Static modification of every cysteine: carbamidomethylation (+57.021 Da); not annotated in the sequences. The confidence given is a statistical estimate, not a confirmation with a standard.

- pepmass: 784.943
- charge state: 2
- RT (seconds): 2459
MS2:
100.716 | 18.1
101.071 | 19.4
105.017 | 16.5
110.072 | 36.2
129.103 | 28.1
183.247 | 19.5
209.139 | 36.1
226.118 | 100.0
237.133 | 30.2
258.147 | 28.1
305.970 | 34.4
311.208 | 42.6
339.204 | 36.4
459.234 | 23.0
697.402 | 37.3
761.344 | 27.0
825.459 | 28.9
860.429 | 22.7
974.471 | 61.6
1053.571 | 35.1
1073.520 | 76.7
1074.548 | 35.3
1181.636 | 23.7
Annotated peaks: 697.40 b6; 825.46 b7; 1053.57 b9; 1181.64 b10; 129.10 y1-18; 258.15 y2-17; 101.07 imm Q
Possible peptides:
  ARQLLDQVEQIQK	90%
Monoisotopic mass: 1567.8682 Da
Matched intensity: 25%
Protein match: Transmembrane emp24 domain-containing protein 4 (TMED4, Q7Z7H5)

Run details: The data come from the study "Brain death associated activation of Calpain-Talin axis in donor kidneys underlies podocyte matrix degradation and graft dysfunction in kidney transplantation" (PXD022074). The analysed material came from Homo sapiens. Recorded for this sample: run type: fraction series; material: kidney cortex biopsy, pooled; fraction: gel slice 19. The sample was digested using trypsin. Acquired on Q Exactive HF.